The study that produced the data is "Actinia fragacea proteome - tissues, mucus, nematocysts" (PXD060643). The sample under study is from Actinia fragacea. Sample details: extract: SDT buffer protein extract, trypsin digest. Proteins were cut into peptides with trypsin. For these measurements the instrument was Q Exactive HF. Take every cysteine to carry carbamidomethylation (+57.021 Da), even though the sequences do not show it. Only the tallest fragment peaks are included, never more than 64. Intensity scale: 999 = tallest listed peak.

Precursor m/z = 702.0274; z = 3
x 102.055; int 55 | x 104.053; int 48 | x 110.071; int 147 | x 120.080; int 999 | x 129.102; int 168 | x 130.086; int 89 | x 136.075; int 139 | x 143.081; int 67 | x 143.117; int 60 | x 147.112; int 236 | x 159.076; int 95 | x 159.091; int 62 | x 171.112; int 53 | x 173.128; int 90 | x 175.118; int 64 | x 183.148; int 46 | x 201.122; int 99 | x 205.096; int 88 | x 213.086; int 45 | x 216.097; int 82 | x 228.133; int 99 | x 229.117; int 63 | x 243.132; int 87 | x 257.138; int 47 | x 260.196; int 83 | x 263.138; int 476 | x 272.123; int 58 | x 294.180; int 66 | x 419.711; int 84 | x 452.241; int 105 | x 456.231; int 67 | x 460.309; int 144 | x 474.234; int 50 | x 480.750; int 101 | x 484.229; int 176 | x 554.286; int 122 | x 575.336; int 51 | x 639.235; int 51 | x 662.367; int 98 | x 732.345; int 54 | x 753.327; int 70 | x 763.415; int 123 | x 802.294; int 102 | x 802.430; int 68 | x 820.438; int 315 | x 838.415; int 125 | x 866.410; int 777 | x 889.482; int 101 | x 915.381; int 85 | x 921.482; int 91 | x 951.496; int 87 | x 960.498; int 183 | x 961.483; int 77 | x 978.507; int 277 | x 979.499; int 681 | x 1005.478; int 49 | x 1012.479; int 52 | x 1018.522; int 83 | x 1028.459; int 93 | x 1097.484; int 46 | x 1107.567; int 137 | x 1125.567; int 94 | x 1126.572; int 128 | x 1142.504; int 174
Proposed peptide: AQFHPDGLIFGTGTSDSLIK (secure)
Modifications: none
Calculated mass: 2103.0637 Da
Error: -1.6 ppm
Matched intensity: 73%
Bond coverage: 13 of 19
From protein: Pre-mRNA-processing factor 19 (LOC116308026, A0A6P8JCD1)
Measured neutral mass: 2103.060 Da
Termini: one end was not made by the enzyme
Ions assigned:
  110.071 Imm-H
  120.080 Imm-F
  129.102 y1-H2O
  130.086 y1-NH3
  143.117 internal GL-CO
  147.112 y1
  159.076 internal GT
  171.112 internal GL
  173.128 internal SL-CO
  201.122 internal SL
  205.096 internal FG
  213.086 internal PD
  216.097 internal GTG
  260.196 y2
  452.241 y9-H2O^2
  456.231 a4
  460.309 y4
  480.750 y10-H2O^2
  484.229 b4
  554.286 y11-H2O^2
  575.336 y5
  662.367 y6
  753.327 b7
  763.415 y7
  802.430 y8-H2O
  820.438 y8
  838.415 a8
  866.410 b8
  921.482 y9
  951.496 a9
  960.498 y10-H2O
  961.483 b9-H2O
  978.507 y10
  979.499 b9
  1107.567 y11-H2O
  1125.567 y11
  1126.572 b10